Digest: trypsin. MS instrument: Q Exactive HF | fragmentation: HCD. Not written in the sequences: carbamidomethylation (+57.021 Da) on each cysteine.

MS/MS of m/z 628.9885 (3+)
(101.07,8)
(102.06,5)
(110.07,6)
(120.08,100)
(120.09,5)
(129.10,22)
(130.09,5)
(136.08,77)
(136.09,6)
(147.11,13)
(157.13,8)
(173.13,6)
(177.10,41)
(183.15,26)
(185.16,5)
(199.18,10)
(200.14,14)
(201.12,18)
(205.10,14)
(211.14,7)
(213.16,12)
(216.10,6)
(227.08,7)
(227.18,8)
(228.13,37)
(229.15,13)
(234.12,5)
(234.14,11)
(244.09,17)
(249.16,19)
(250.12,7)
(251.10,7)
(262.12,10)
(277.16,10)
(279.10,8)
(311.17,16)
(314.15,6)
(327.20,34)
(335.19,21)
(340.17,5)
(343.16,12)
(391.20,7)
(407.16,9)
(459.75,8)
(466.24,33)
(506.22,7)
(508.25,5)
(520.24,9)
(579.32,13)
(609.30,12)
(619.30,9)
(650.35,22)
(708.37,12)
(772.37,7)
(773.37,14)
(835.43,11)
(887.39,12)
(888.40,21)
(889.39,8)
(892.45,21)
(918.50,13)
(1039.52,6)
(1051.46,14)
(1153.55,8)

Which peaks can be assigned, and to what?
y1 147.11; y2 234.14; y3 335.19; y4 466.24; y5 579.32; y6 650.35; y8 835.43; y9 892.45; y10 1039.52; y11 1153.55; b2 277.16; b3 391.20; b4 520.24; b5 619.30; y1-H2O 129.10; y1-NH3 130.09; a2 249.16; internal-FG-CO 177.10; internal-VI-CO 185.16; internal-IN-CO 200.14; internal-FG 205.10; internal-VI 213.16; internal-NE-CO 216.10; internal-IN 228.13; internal-NF-CO 234.12; internal-NE 244.09; internal-NF 262.12; internal-GGQA 314.15; internal-VIN 327.20; internal-NEV 343.16; internal-YNE 407.16; internal-YNEV 506.22; immonium Q 101.07; immonium E 102.06; immonium F 120.08; immonium Y 136.08

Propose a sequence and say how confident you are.
* IYNEVINFGGQAIMTSK (99%)

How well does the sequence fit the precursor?
Referenced to the computed m/z of 628.9890, the error is -0.8 ppm.

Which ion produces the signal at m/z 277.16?
You are looking at b2 at m/z 277.16, which corresponds to the first 2 residues (IY), charge 1+.

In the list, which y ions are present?
y1, y2, y3, y4, y5, y6, y8, y9, y10 and y11.

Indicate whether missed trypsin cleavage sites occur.
Zero.